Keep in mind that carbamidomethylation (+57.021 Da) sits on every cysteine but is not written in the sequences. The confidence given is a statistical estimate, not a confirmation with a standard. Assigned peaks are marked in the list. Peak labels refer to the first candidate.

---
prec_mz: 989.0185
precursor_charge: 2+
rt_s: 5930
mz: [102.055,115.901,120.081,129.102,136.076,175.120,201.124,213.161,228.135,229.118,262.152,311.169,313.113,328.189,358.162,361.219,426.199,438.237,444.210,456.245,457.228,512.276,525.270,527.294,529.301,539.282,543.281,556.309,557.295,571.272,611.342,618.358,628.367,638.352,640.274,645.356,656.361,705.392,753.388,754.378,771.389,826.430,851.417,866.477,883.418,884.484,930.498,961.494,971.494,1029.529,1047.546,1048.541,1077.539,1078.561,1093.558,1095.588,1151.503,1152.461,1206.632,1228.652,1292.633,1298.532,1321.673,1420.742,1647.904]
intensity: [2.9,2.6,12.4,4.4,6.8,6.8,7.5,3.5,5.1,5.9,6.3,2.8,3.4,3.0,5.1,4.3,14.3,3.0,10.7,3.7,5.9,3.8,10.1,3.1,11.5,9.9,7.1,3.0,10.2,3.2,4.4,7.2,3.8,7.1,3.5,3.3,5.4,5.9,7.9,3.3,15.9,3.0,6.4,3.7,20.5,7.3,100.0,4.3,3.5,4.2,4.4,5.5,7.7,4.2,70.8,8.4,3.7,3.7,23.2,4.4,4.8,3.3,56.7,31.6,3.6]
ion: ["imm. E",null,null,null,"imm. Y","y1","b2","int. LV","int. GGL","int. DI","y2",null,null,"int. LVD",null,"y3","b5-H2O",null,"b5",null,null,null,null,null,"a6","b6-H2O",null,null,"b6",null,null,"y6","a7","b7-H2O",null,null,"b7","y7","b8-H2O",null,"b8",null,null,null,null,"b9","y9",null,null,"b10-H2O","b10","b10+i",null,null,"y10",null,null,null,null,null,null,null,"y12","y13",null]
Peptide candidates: {"LSEGGLVDIYPQSGTVVSR": "99%"}
Modifications: none; Elemental formula: C86H141N23O30; Order not fixed by the main ion series: L1-S2, E3-G5, P11-Q12, G14-V16

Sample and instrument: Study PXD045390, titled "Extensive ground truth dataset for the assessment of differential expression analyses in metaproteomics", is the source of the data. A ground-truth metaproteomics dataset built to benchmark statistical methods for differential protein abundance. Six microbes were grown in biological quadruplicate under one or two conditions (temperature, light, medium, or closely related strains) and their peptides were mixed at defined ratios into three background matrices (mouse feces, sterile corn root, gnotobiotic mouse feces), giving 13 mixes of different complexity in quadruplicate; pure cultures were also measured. The protease here was trypsin. Peptides were fragmented with HCD and the spectra were recorded on Orbitrap Exploris 480.